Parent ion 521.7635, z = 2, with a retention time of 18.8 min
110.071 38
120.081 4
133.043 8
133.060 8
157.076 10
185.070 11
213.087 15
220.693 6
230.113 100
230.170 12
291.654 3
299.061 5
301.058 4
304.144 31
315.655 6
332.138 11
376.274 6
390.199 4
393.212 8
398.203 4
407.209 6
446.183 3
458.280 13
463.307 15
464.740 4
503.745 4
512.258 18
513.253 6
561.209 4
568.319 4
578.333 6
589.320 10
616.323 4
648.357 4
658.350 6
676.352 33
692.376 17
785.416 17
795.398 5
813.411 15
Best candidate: [TMT6plex]-IDMSHPN
Match confidence: 0.95
PTMs: a TMT 6/10/11-plex tag on the N-terminus | Molecular formula: C41[13C]4H72N11[15N]O14S | Error: +0.8 ppm | Matched intensity: 58% | Backbone bonds with an ion: 5 of 6 | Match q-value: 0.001 | Protein: Glutamine--tRNA ligase (glnS, A0ABX6NML9) | Position in protein: 181-187 | Specificity: one end was not made by the enzyme
Annotation:
110.071  H immonium
133.060  y1
213.087  y2-NH3
230.113  y2
230.170  intact tag
398.203  b5-H2O(2+)
407.209  b5(2+)
458.280  b2
513.253  precursor-NH3(2+)
589.320  b3
648.357  a4
676.352  b4
785.416  a5
795.398  b5-H2O
813.411  b5

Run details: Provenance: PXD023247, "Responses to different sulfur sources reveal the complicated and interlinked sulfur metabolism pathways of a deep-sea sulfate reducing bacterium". Biological source: Oceanidesulfovibrio marinus. A sulfate-reducing bacterium isolated from deep-sea cold seep sediment was grown in sulfate-reducing medium with different added sulfur sources (sulfate, thiosulfate, sulfite, sulfide) or incubated in situ at a cold seep versus the laboratory, and its proteome was compared by TMT-labelled quantitative proteomics. The runs are high-pH reverse-phase fractions of a pooled TMT-labelled peptide mixture. Recorded for this sample: run type: fraction series; strain: CS1; material: cells. Digestion of the proteins employed trypsin. Mass spectrometer Q Exactive Plus, fragmentation HCD.